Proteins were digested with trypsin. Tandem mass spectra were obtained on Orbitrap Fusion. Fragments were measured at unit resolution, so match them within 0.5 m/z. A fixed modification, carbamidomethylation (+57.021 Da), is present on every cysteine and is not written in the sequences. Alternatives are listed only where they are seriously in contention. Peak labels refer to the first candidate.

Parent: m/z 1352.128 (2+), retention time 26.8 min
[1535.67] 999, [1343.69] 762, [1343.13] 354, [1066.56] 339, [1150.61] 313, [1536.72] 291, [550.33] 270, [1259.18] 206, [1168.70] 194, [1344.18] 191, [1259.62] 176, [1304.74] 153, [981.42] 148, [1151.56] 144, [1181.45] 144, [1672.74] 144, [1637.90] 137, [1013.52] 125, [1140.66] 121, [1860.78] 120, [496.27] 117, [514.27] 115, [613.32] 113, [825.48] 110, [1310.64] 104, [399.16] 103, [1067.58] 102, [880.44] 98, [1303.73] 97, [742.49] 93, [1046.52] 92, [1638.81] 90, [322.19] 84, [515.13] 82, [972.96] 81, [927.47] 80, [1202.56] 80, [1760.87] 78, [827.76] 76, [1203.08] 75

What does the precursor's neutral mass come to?
It is 2702.241 Da, since (m/z − 1.00728) × 2 gives that value.

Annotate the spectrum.
y2 (322.19), y4 (550.33), y9 (1066.56), y10 (1181.45), y11 (1310.64), y13 (1535.67), y14 (1672.74), y15^2 (880.44), y16 (1860.78), y17^2 (981.42), y21^2 (1202.56), y22^2 (1259.18), b5 (514.27), b6 (613.32), b7 (742.49), b11 (1168.70), b15 (1637.90), y14-H2O^2 (827.76), b5-H2O (496.27), b8-H2O (825.48), b9-NH3 (927.47), b10-H2O (1013.52), b11-H2O (1150.61), a11 (1140.66), parent-H2O^2 (1343.13), y9 M+1 (1067.58), b11-H2O M+1 (1151.56), y13 M+1 (1536.72), b15 M+1 (1638.81)

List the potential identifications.
1. ADLTLVETTSHPQEDTEGNDVEFR [0.99]

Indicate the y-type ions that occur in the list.
y2, y4, y9, y10, y11, y13, y14, y15, y16, y17, y21 and y22.

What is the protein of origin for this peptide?
PEFG-CTERM sorting domain-containing protein (Nmar_1684, A9A2Q3), residues 172 to 195.